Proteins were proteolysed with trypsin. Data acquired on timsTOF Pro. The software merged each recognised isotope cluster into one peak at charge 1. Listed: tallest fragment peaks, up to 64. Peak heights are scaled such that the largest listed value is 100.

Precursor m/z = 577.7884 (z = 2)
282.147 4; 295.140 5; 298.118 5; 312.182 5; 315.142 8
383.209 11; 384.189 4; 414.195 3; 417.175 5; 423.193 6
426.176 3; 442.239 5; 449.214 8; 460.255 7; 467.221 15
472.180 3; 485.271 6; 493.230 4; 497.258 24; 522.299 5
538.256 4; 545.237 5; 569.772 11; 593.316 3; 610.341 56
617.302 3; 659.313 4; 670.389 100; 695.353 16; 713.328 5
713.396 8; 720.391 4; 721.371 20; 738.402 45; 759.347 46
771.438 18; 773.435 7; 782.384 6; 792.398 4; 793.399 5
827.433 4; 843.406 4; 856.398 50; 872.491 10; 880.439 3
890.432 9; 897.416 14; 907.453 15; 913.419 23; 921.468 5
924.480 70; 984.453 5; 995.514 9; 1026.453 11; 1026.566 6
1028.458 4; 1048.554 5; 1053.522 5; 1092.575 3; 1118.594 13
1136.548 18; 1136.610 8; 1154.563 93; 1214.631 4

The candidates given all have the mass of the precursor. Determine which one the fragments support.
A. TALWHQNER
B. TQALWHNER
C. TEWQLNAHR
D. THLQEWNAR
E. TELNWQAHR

(C)
Per candidate, the matched b and y ions number 1 for A, 1 for B, 10 for C, 1 for D and 5 for E.

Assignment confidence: firm
Peak annotations: y2 (312.182), y3 (383.209), b3 (417.175), y4 (497.258), b4 (545.237), y5-NH3 (593.316), y5 (610.341), y6-NH3 (721.371), y6 (738.402), b7 (843.406), y7-NH3 (907.453), y7 (924.480), y8 (1053.522), precursor (1154.563)